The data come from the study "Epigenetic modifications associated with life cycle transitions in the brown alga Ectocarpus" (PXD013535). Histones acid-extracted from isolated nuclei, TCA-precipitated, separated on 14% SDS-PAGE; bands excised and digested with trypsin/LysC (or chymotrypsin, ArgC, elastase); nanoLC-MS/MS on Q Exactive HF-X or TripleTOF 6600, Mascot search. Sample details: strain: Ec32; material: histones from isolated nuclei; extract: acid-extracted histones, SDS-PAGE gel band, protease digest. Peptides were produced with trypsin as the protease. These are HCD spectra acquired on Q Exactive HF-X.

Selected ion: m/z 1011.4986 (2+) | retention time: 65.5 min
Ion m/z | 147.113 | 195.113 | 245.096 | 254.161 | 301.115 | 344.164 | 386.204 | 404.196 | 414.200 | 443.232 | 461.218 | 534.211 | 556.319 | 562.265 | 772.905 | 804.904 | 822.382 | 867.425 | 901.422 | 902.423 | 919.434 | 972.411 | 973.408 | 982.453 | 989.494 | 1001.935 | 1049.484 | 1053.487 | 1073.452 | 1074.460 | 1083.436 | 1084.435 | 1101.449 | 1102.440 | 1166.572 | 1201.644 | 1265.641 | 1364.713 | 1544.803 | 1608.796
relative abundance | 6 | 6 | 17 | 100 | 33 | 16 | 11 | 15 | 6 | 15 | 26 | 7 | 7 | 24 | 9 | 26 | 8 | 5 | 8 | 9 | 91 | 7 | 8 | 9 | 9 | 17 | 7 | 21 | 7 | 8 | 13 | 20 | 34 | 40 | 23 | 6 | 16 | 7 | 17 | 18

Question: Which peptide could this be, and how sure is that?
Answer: ADNLPM(ox)VVIADM(ox)TSNSAIK (99%)

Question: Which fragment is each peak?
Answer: 301.12 b3 | 804.90 y15^2 | 1166.57 y11 | 1053.49 y10 | 1608.80 y15 | 1544.80 y15-CH4SO | 1265.64 y12 | 344.16 int. PM(ox)V | 443.23 int. PM(ox)VV | 386.20 a4 | 982.45 y9 | 772.91 y15-CH4SO^2 | 989.49 y10-CH4SO | 1364.71 y13 | 556.32 int. PM(ox)VVI | 147.11 y1 | 1201.64 y12-CH4SO | 414.20 b4 | 867.43 y8